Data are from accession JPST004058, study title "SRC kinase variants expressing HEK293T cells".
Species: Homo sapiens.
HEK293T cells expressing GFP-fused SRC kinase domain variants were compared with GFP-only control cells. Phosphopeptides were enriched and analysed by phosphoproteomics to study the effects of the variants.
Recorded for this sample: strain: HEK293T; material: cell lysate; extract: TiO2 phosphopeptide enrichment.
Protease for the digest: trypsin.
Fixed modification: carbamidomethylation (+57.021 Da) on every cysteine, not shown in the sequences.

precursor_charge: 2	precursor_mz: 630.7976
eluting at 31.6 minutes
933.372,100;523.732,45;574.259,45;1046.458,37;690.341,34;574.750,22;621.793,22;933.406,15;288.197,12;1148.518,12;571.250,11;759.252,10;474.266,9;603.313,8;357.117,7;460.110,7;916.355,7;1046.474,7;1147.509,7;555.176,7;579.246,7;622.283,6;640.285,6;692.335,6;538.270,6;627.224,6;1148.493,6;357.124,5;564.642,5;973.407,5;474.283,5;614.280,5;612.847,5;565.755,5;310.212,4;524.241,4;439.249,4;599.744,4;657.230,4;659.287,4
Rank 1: LTIY(+79.97)SEADLR, 99%
Matched intensity: 68% | Cleavages seen: 7 of 9 | Source protein: Pericentriolar material 1 protein (PCM1, Q15154) | Residues: 1973-1982 | Precursor neutral mass: 1259.581 Da
Assigned peaks: 474.27 (y4), 603.31 (y5), 690.34 (y6), 933.37 (y7), 1046.46 (y8), 523.73 (y8++), 1147.51 (y9), 574.26 (y9++), 571.25 (b4), 973.41 (b8), 916.36 (y7-NH3), 310.21 (b3-H2O), 640.29 (b5-H2O), 621.79 (precursor-H2O++), 622.28 (precursor-NH3++), 357.12 (internal IY(+79.97)), 460.11 (internal Y(+79.97)SE)